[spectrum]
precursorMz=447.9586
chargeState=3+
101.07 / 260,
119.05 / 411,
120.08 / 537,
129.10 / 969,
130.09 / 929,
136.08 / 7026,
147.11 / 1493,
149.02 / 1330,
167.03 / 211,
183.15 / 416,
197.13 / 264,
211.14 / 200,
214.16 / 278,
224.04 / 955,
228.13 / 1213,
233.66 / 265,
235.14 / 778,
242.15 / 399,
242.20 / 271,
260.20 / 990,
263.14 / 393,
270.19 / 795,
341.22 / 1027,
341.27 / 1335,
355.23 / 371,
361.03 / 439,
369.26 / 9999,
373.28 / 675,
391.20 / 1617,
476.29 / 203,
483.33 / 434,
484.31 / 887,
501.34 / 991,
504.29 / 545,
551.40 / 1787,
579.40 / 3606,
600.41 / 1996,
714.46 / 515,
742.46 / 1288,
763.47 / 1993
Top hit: RLVPLYVQLLK (prob. 99%)
Modifications: none; Formula: C65H112N16O14; Precursor error: -0.3 ppm; Intensity explained: 91%; Backbone bonds with an ion: 9 of 10; Source protein: 5-methyltetrahydropteroyltriglutamate--homocysteine methyltransferase (metE, P80877); Residues: 181-191; Precursor neutral mass: 1340.854 Da
Annotation:
ion	m/z
Imm-Q	101.07
y1-H2O	129.10
y1-NH3	130.09
Imm-Y	136.08
y1	147.11
internal-PL-CO	183.15
internal-VP	197.13
internal-PL	211.14
internal-QL-CO	214.16
internal-VQ	228.13
b4^2	233.66
internal-YV-CO	235.14
internal-QL	242.15
a2	242.20
y2	260.20
internal-YV	263.14
b2	270.19
internal-VQL	341.22
a3	341.27
internal-QLL	355.23
b3	369.26
y3	373.28
internal-YVQ	391.20
y4-H2O	483.33
y4-NH3	484.31
y4	501.34
a5	551.40
b5	579.40
y5	600.41
a6	714.46
b6	742.46
y6	763.47

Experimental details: Origin (species): Bacillus subtilis subsp. subtilis str. 168. The sample: strain: 168. Digestion protease: trypsin. Acquisition was done on Q Exactive.